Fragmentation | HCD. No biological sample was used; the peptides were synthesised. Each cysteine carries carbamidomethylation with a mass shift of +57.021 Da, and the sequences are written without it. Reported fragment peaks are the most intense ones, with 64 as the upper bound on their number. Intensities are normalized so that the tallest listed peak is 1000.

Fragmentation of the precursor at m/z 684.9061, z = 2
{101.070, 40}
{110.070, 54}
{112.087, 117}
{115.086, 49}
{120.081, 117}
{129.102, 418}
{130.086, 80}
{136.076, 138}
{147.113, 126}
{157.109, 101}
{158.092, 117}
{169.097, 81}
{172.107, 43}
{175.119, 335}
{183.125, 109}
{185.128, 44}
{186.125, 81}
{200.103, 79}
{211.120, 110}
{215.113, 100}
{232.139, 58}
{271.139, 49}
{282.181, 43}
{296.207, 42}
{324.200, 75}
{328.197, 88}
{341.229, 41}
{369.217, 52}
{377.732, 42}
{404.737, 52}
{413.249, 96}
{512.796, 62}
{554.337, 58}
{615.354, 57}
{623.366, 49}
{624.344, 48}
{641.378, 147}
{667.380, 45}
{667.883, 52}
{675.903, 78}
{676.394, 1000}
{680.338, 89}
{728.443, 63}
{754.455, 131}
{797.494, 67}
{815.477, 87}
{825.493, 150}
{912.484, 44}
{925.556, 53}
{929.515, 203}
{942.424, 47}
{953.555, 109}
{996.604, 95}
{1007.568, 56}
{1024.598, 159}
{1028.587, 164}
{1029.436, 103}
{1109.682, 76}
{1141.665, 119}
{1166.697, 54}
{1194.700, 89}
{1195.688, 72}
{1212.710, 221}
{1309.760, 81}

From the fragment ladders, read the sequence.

The precursor ion at m/z 684.9061 carries charge 2+, so its neutral mass is 1367.798 Da.

Reading the y ions from the C-terminus, with water plus a proton (19.018) as the start:
y1 175.119: +156.101 = R
y2 232.139: +57.020 = G
y? 615.354: +383.215 = an unresolved gap
y? 728.443: +113.089 = L/I
y? 815.477: +87.034 = S
y? 929.515: +114.038 = N
y? 1028.587: +99.072 = V
y? 1141.665: +113.078 = L/I
y? 1212.710: +71.045 = A
From the final y ion to the full peptide (MH+): 156.09 = R

b series | from N-terminus | start H+ (1.007):
b? 341.229: +340.222 = an unresolved gap
b? 554.337: +213.108 = a gap that may be G + R, or N + V (this step gives no order)
b? 641.378: +87.041 = S
b? 754.455: +113.077 = L/I
b? 825.493: +71.038 = A
b? 953.555: +128.062 = Q
b? 1024.598: +71.043 = A
b? 1194.700: +170.102 = a gap that may be A + V, or G + L/I (this step gives no order)
End of the b ladder to MH+ - H2O: 156.09 = R

Across the two ladders, b 1024.598 to the complement of y 232.139: 113.08 = L/I

The sequence assigned to this spectrum is RAIVNSLAQALGR, and its computed mass is 1367.800 Da. These steps cannot tell L from I.

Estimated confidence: 0.99
What each peak is: 101.070 imm(Q); 112.087 imm(R-NH3); 157.109 y1-H2O; 158.092 y1-NH3; 172.107 internal-AQ-CO; 175.119 y1; 185.128 internal-AI; 200.103 internal-AQ; 211.120 b2-NH3; 215.113 y2-NH3; 232.139 y2; 271.139 internal-AQA; 324.200 b3-NH3; 328.197 y3-NH3; 341.229 b3; 369.217 b7-NH3++; 377.732 b7++; 404.737 b8-NH3++; 413.249 b8++; 512.796 b10++; 554.337 b5; 615.354 y6; 623.366 b6-H2O; 624.344 b6-NH3; 641.378 b6; 675.903 parent-H2O++; 676.394 parent-NH3++; 728.443 y7; 754.455 b7; 797.494 a8; 815.477 y8; 825.493 b8; 912.484 y9-NH3; 925.556 a9; 929.515 y9; 953.555 b9; 1007.568 b10-NH3; 1024.598 b10; 1028.587 y10; 1141.665 y11; 1166.697 a12; 1194.700 b12; 1195.688 y12-NH3; 1212.710 y12